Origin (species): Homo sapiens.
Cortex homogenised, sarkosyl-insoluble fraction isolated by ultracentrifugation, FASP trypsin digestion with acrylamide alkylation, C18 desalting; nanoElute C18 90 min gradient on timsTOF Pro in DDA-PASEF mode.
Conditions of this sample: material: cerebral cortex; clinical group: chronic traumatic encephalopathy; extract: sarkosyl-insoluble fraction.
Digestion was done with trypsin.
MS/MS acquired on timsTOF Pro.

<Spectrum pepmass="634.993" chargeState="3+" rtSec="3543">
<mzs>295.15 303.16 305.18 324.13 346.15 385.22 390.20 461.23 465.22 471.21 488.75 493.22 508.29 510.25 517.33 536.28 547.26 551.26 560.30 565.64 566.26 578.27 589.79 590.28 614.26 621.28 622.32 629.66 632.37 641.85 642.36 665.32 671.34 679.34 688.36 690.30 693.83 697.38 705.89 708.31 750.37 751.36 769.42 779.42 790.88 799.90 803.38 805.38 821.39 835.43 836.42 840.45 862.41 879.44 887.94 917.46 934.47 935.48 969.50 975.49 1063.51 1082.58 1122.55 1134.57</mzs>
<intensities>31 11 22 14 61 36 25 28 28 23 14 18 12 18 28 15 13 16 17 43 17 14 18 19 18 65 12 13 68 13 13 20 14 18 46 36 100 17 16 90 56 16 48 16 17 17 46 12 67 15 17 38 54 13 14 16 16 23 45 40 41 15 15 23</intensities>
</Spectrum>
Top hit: [Glu->pyro-Glu]-EPHFQSLLEAHDIVASK, probability 60%; else other, probability 40%
Neutral mass: 1901.957 Da
Assigned peaks:
y3: 305.18
AHD internal: 324.13
b3: 346.15
y7^2+: 385.22
a4: 465.22
b4: 493.22
PHFQ internal: 510.25
y5: 517.33
y15^3+: 565.64
b5: 621.28
y6: 632.37
y12^2+: 641.85
b6-18: 690.30
b12^2+: 693.83
y13-17^2+: 697.38
y13^2+: 705.89
b6: 708.31
b13^2+: 750.37
y7: 769.42
y14^2+: 779.42
b14-18^2+: 790.88
b14^2+: 799.90
b7-18: 803.38
b7: 821.39
b15^2+: 835.43
y8: 840.45
b8-17: 917.46
b8: 934.47
y9: 969.50
b9: 1063.51
y10: 1082.58
b10: 1134.57